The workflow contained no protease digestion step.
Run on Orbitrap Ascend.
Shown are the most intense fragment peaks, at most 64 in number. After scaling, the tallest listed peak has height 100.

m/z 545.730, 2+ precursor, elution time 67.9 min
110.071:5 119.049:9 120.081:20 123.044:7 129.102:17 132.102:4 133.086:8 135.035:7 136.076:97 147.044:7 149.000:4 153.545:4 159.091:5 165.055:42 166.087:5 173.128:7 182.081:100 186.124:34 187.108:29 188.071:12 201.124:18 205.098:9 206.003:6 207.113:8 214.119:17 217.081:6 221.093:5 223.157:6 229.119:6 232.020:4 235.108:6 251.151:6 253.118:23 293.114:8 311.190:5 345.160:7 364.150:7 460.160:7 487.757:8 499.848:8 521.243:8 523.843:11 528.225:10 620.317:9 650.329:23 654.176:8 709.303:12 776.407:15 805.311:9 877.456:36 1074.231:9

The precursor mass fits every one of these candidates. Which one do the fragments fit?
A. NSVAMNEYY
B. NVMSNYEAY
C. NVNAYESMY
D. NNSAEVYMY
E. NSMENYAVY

Result: B, NVMSNYEAY. Per candidate, the matched b and y ions number 1 for A, 5 for B, 2 for C, 1 for D and 1 for E.

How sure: 0.98
Marked peaks: Imm-Y = 136.076 | y1 = 182.081 | a2 = 186.124 | b2 = 214.119 | y2-H2O = 235.108 | y2 = 253.118 | internal YE = 293.114 | b3 = 345.160 | y3-H2O = 364.150 | b5-H2O = 528.225 | b6 = 709.303